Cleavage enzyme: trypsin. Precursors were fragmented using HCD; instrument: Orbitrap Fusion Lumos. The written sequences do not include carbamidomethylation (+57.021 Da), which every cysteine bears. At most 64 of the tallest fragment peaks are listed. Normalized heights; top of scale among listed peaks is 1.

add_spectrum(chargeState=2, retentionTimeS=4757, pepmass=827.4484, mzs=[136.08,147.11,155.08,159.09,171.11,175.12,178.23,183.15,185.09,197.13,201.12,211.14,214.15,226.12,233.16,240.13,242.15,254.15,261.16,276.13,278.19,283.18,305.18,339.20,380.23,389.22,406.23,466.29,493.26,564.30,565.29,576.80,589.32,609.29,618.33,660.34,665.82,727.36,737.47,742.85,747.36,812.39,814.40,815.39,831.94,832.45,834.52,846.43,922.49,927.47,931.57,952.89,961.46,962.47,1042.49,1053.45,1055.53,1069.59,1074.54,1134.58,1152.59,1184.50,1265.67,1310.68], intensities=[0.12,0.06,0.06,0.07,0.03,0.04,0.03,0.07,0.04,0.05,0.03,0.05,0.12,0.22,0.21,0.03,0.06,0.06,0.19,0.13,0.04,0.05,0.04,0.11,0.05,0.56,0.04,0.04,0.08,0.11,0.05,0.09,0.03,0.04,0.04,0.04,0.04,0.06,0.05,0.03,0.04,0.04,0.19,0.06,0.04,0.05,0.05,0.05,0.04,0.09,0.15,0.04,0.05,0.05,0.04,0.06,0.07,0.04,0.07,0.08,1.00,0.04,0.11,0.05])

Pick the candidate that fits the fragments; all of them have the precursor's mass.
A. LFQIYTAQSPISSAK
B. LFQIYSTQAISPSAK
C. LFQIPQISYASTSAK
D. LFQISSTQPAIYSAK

Answer: C
b and y ions matched to peaks: 7 for A, 7 for B, 14 for C and 8 for D.

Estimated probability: 0.99
Identified fragments:
  136.08 imm(Y)
  147.11 y1
  183.15 int. IP-CO
  201.12 y2-NH3
  211.14 int. IP
  214.15 int. QI-CO
  226.12 int. PQ
  233.16 a2
  242.15 int. QI
  261.16 b2
  276.13 int. FQ
  305.18 y3
  339.20 int. QIP
  389.22 b3
  406.23 y4
  493.26 y5
  564.30 y6
  576.80 y11^2
  660.34 int. PQISYA
  727.36 y7
  814.40 y8
  927.47 y9
  1055.53 y10
  1134.58 y11-H2O
  1152.59 y11
  1265.67 y12